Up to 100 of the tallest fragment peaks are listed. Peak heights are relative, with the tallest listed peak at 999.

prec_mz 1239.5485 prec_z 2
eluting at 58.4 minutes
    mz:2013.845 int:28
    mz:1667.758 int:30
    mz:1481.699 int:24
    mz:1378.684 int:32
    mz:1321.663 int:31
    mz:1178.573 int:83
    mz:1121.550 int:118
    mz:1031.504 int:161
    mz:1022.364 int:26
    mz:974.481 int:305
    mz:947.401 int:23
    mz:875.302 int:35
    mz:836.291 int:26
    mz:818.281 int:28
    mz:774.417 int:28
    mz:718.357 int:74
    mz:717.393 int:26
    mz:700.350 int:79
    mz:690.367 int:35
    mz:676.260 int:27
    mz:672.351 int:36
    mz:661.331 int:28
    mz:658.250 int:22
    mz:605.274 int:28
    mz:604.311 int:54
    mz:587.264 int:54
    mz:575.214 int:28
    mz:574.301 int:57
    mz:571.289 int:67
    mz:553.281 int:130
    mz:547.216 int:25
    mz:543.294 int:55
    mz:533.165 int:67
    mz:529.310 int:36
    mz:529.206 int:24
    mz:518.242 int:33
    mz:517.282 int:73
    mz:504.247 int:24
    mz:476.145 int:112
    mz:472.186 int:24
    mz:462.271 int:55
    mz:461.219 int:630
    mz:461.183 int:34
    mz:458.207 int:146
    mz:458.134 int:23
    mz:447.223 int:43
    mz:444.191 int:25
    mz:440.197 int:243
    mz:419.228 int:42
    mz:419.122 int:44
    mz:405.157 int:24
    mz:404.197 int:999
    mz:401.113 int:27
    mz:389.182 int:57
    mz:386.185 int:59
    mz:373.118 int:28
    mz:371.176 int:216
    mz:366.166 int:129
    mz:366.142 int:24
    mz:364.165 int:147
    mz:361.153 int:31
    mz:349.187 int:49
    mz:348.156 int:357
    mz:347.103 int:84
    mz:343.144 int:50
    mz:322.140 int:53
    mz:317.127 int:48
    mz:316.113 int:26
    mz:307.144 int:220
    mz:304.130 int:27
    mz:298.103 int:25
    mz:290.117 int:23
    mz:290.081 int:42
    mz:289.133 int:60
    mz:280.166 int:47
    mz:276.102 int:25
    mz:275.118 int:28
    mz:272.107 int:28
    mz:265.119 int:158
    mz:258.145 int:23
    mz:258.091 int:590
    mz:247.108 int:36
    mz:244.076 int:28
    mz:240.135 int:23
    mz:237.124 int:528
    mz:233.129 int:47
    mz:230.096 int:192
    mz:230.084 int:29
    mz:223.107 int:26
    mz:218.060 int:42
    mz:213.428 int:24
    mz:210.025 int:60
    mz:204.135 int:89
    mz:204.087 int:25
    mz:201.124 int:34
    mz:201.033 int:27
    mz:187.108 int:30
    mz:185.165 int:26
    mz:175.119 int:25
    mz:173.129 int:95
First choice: TYTVGC[Carbamidomethyl]EE[Carbamidomethyl]C[Carbamidomethyl]TVFPC[Carbamidomethyl]LSIPC[Carbamidomethyl]K (more likely than not, 80%) / TYTVGC[Carbamidomethyl]E[Carbamidomethyl]EC[Carbamidomethyl]TVFPC[Carbamidomethyl]LSIPC[Carbamidomethyl]K (less likely, 5%)
The fragments leave the site open.
Protein match: Metalloproteinase inhibitor 1 (TIMP1, P01033); Position in protein: 142-161; Protein's organism: Homo sapiens
What each peak is for the leading candidate: {"237.12": "a2+", "240.14": "int TVG-H2O", "247.11": "b2-H2O+", "258.15": "int TVG", "265.12": "b2+", "289.13": "y2-H2O+", "290.12": "y2-NH3+", "307.14": "y2+", "317.13": "int VGC[Carbamidomethyl]", "343.14": "int C[Carbamidomethyl]TV-H2O", "347.10": "int GC[Carbamidomethyl]E", "348.16": "b3-H2O+", "361.15": "int C[Carbamidomethyl]TV", "366.17": "b3+", "371.18": "int PC[Carbamidomethyl]L", "386.19": "y3-H2O+", "404.20": "y3+", "405.16": "int FPC[Carbamidomethyl]", "447.22": "b4-H2O+", "458.13": "int C[Carbamidomethyl]EE[Carbamidomethyl]-H2O", "458.21": "int PC[Carbamidomethyl]LS", "476.15": "int C[Carbamidomethyl]EE[Carbamidomethyl]", "504.25": "b5-H2O+", "517.28": "y4+", "518.24": "int FPC[Carbamidomethyl]L", "533.17": "int GC[Carbamidomethyl]EE[Carbamidomethyl]", "547.22": "int E[Carbamidomethyl]C[Carbamidomethyl]TV", "571.29": "int PC[Carbamidomethyl]LSI", "604.31": "y5+", "661.33": "y11++", "717.39": "y6+", "974.48": "y8+", "1121.55": "y9+", "1321.66": "y11+", "1481.70": "y12+", "1667.76": "y13+", "2013.85": "y16+"}

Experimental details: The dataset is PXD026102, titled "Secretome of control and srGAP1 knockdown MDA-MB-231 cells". Species of origin: Homo sapiens. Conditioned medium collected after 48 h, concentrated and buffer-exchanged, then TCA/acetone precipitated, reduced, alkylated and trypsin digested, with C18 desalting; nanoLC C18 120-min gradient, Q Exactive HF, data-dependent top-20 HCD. Sample conditions: strain: MDA-MB-231; material: conditioned medium (secretome); health: breast cancer; time: 48 h conditioning. Cleaved with trypsin. Source instrument: Q Exactive HF.